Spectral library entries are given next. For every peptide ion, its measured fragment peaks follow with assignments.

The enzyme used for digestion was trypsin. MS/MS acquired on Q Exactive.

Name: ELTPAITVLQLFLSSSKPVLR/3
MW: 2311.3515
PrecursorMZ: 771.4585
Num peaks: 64
102.055 71 a1
120.081 176 Imm-F
141.102 292 int. PA-CO
169.097 645 int. PA
173.128 45 int. TV-CO
175.119 164 y1
197.128 215 int. PV
201.123 88 int. TV
215.139 999 a2
225.123 187 b2-H2O
242.149 159 int. LQ
243.133 474 b2
252.134 44 int. TPA-H2O
254.186 71
270.144 207 int. TPA
280.165 44
282.181 271 int. PAI
296.198 102
298.174 44
326.170 302 b3-H2O
344.182 120 b3
355.235 117 int. LQL
365.217 210
383.228 225 int. LTPA
423.224 71 b4-H2O
442.266 79 int. TVLQ
464.288 230
482.296 205 int. PAITV
484.326 399 y4
494.255 63 b5-H2O
555.349 46
595.379 92 int. PAITVL
612.413 92 y5
623.877 44 y11(2+)
657.061 71 y18(3+)
657.398 105 y18(3+) iso1
679.396 88 y12-NH3(2+)
685.411 44
687.906 68 y12(2+)
688.412 150
699.449 112 y6
723.435 125
744.448 202 y13(2+)
744.955 248 y13(2+) iso1
786.484 290 y7
793.978 143 y14(2+)
794.485 170 y14(2+) iso1
836.521 87
844.506 394 y15(2+)
873.515 673 y8
901.044 209 y16(2+)
901.551 332 y16(2+) iso1
936.566 115 y17(2+)
937.066 152 y17(2+) iso1
985.100 211 y18(2+)
985.598 361 y18(2+) iso1
986.597 492 y9
1036.617 71
1133.667 611 y10
1246.753 354 y11
1374.809 244 y12
1487.896 228 y13
1587.964 94
1687.986 89 y15
Probability: 0.99

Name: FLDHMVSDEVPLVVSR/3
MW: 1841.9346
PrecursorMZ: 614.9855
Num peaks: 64
102.055 83 Imm-E
110.071 60 Imm-H
120.081 168 Imm-F
129.103 19
157.134 13
173.129 15
175.119 125 y1
183.113 61
183.149 237 int. PL-CO
185.164 18
201.123 51
203.066 20 int. SD
211.144 212 int. PL
217.136 14
233.163 29 a2
245.077 19 int. DE
245.125 50 y2-NH3
253.094 13 int. DH
254.149 100
262.150 43 y2
267.149 44
269.107 14 int. HM
272.161 45
310.212 81 int. VPL
329.182 17
332.110 19 int. SDE
335.715 265 y6(2+)
344.194 20 y3-NH3
361.219 122 y3
366.179 15 int. LDH
384.133 41 int. DHM
395.234 30
409.280 14 int. VPLV
460.288 428 y4
483.200 32 int. DHMV
485.254 43 a4
508.282 21
513.247 92 b4
519.719 13
568.286 62
570.232 15
573.371 271 y5
621.369 17
644.284 158 b5
653.404 20 y6-NH3
670.424 999 y6
685.264 15
715.361 15 a6
743.352 148 b6
769.493 14 y7
789.462 150
814.289 13
830.383 41 b7
846.484 254
901.501 15
927.392 32 b8-H2O
945.414 152 b8
959.569 61
1030.602 36
1046.456 39 a9
1056.442 18 b9-H2O
1074.454 268 b9
1117.634 51
1173.509 48
Probability: 0.99